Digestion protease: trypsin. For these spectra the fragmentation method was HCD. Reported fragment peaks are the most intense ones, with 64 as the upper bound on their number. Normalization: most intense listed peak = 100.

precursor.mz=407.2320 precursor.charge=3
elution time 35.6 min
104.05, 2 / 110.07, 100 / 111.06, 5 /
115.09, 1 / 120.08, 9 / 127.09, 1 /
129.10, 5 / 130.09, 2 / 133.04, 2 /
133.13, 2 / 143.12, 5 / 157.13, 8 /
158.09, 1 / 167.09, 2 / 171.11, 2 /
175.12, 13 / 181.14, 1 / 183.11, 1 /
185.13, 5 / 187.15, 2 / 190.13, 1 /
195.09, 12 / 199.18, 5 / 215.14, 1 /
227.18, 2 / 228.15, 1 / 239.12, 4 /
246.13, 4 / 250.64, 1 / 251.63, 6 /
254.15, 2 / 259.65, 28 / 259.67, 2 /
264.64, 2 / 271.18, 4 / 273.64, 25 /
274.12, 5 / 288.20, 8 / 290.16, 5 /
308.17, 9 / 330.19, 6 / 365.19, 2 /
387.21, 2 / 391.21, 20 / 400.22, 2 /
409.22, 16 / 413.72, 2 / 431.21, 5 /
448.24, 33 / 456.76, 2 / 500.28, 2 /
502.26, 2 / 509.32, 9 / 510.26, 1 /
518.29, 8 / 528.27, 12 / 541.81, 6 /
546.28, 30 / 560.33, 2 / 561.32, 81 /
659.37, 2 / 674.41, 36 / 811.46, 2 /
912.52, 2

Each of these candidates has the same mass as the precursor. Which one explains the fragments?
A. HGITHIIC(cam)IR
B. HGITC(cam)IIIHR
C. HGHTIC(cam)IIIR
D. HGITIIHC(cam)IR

A, i.e. HGITHIIC(cam)IR. Number of matched b and y ions: 16 for A, 8 for B, 7 for C and 10 for D.

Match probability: 99%
Fragment matches: 110.07 immonium H, 133.04 immonium C(cam), 143.12 int GI-CO, 158.09 y(1)-NH3, 167.09 a(2), 171.11 int GI, 175.12 y(1), 187.15 int IT-CO, 195.09 b(2), 199.18 int II-CO, 215.14 int IT, 227.18 int II, 239.12 int TH, 246.13 int IC(cam)-CO, 264.64 b(5)-H2O 2+, 271.18 y(2)-NH3, 273.64 b(5) 2+, 274.12 int IC(cam), 288.20 y(2), 290.16 b(3)-H2O, 308.17 b(3), 330.19 b(6) 2+, 387.21 int IIC(cam), 391.21 b(4)-H2O, 409.22 b(4), 431.21 y(3)-NH3, 448.24 y(3), 456.76 y(7) 2+, 518.29 a(5), 528.27 b(5)-H2O, 541.81 y(9) 2+, 546.28 b(5), 561.32 y(4), 659.37 b(6), 674.41 y(5), 811.46 y(6), 912.52 y(7)